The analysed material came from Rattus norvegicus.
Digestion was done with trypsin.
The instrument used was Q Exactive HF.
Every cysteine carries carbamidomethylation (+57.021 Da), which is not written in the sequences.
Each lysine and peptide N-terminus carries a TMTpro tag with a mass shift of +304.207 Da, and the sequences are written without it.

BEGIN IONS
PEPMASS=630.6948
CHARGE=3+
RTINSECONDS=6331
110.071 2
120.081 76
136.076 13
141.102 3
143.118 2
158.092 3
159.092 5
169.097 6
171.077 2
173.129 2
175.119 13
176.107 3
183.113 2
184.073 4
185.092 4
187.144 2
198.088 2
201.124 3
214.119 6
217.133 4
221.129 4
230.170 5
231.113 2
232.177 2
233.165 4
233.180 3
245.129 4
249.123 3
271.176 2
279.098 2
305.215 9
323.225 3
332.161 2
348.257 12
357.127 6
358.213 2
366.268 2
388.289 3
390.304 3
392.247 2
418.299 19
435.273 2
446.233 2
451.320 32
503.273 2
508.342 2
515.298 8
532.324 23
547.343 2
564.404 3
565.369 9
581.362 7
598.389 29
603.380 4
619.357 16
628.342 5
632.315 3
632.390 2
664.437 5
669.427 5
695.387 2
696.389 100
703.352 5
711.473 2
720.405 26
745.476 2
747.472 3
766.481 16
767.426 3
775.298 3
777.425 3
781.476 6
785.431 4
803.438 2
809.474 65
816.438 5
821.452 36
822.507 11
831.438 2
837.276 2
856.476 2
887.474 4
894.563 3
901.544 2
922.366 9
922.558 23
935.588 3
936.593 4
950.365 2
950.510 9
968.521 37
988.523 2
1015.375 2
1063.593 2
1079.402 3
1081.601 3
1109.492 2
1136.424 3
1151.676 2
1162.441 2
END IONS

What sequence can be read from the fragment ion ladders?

The precursor appears at m/z 630.6948 with charge 3+; its neutral mass is 1889.063 Da.

The y-ion series, read from the C-terminus, with a start of 19.018 (water plus a proton):
y1 175.119: +156.101 = R
y3 435.273: +260.154 = a gap (could be F + L/I, in either order)
y4 532.324: +97.051 = P
y5 619.357: +87.033 = S
y6 720.405: +101.048 = T
y7 821.452: +101.047 = T
y8 968.521: +147.069 = F
y9 1081.601: +113.080 = L/I
Subtract the last y ion from the whole peptide (MH+): 808.47 = a stretch of undetermined residues

b series, read from the N-terminus, beginning at a proton (1.007):
b1 418.299: +417.292 = L/I with the terminal +304.21
b2 581.362: +163.063 = Y
b3 696.389: +115.027 = D
b4 809.474: +113.085 = L/I
b5 922.558: +113.084 = L/I

From these steps alone: LYDLLFTTSP[gap 260.154]R. Leu and Ile weigh the same, so both are written L.

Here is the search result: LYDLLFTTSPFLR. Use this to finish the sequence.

- FL: calculated 260.152, observed 260.154
Peptide mass: 1889.062 Da (calculated).

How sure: secure
Explained peaks:
120.081 → Imm-F
136.076 → Imm-Y
158.092 → y1-NH3
175.119 → y1
185.092 → SP internal
217.133 → PF-CO internal
221.129 → FT-CO internal
231.113 → FT-H2O internal
245.129 → PF internal
249.123 → FT internal
271.176 → y2-NH3
279.098 → YD internal
305.215 → tag ion
332.161 → SPF internal
358.213 → PFL internal
390.304 → a1
418.299 → b1
435.273 → y3
515.298 → y4-NH3
532.324 → y4
581.362 → b2
619.357 → y5
696.389 → b3
720.405 → y6
781.476 → a4
803.438 → y7-H2O
809.474 → b4
821.452 → y7
894.563 → a5
922.558 → b5
950.510 → y8-H2O
968.521 → y8
1063.593 → y9-H2O
1081.601 → y9